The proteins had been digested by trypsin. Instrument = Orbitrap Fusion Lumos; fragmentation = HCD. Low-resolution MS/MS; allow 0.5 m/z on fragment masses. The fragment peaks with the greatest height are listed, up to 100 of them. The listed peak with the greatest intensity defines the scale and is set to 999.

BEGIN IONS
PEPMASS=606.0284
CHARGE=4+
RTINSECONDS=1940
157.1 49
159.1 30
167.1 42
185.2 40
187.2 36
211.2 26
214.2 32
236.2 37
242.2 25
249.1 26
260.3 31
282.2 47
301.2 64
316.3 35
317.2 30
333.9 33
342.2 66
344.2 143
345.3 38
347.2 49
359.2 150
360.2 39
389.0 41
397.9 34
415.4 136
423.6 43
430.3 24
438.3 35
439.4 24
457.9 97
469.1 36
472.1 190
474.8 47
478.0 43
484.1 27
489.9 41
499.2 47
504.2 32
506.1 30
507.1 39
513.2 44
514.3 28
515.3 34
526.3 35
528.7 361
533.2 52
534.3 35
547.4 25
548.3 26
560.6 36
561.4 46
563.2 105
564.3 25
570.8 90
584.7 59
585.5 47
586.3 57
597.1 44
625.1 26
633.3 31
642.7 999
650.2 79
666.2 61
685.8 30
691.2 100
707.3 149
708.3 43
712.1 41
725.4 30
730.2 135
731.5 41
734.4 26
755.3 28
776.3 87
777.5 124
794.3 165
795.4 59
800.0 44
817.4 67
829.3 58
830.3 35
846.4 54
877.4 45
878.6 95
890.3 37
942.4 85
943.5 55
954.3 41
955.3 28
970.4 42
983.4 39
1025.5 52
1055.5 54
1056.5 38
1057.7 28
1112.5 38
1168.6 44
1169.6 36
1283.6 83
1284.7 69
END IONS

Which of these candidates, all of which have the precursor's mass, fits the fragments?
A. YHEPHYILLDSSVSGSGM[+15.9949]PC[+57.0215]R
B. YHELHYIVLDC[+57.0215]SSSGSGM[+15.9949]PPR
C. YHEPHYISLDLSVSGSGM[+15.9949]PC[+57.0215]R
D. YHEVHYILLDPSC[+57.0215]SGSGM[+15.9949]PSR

D (YHEVHYILLDPSC[+57.0215]SGSGM[+15.9949]PSR).

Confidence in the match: firm
What each peak is:
y1-H2O: 157.1
b2: 301.2
y3-NH3: 342.2
y3: 359.2
y3 isotope: 360.2
b6²⁺: 415.4
b7²⁺: 472.1
b8²⁺: 528.7
y5: 563.2
y5 isotope: 564.3
b10²⁺: 642.7
y6: 650.2
b5: 666.2
b11²⁺: 691.2
y7: 707.3
y7 isotope: 708.3
b12²⁺: 734.4
y8-H2O: 776.3
y8: 794.3
y8 isotope: 795.4
b6: 829.3
b6 isotope: 830.3
y16²⁺: 878.6
b7: 942.4
b7 isotope: 943.5
y9: 954.3
y9 isotope: 955.3
b8: 1055.5
b8 isotope: 1056.5
b9: 1168.6
b9 isotope: 1169.6
b10: 1283.6
b10 isotope: 1284.7